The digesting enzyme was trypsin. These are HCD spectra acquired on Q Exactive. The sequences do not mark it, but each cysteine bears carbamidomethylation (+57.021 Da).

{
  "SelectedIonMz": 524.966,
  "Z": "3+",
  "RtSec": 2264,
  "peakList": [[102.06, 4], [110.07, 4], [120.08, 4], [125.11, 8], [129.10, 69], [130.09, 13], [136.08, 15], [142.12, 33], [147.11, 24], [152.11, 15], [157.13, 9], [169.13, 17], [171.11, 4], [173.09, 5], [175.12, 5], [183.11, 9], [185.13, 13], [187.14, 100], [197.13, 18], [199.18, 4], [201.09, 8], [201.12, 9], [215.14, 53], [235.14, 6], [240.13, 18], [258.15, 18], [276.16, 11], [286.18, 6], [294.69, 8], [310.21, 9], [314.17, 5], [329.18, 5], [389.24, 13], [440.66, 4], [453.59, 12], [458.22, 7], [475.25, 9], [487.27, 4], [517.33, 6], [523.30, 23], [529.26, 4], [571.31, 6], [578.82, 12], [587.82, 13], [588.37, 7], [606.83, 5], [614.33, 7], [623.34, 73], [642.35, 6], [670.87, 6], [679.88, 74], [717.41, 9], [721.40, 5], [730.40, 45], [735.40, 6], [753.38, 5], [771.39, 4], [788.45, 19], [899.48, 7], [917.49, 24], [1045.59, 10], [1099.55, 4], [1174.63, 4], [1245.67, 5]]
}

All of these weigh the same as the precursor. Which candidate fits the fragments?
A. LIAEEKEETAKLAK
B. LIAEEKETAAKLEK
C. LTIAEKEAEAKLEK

LTIAEKEAEAKLEK, choice C.

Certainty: 99%
Peak identities: 147.11: y1, 276.16: y2, 389.24: y3, 517.33: y4, 588.37: y5, 294.69: y5 2+, 717.41: y6, 788.45: y7, 917.49: y8, 1045.59: y9, 523.30: y9 2+, 1174.63: y10, 587.82: y10 2+, 1245.67: y11, 623.34: y11 2+, 679.88: y12 2+, 453.59: y12 3+, 730.40: y13 2+, 487.27: y13 3+, 215.14: b2, 129.10: y1-H2O, 130.09: y1-NH3, 258.15: y2-H2O, 286.18: y5-NH3 2+, 899.48: y8-H2O, 578.82: y10-H2O 2+, 614.33: y11-H2O 2+, 670.87: y12-H2O 2+, 721.40: y13-H2O 2+, 197.13: b2-H2O, 310.21: b3-H2O, 187.14: a2, 157.13: int(IA-CO), 173.09: int(AE-CO), 185.13: int(IA), 201.09: int(AE), 314.17: int(IAE), 329.18: int(AEK), 458.22: int(AEKE), 102.06: E immonium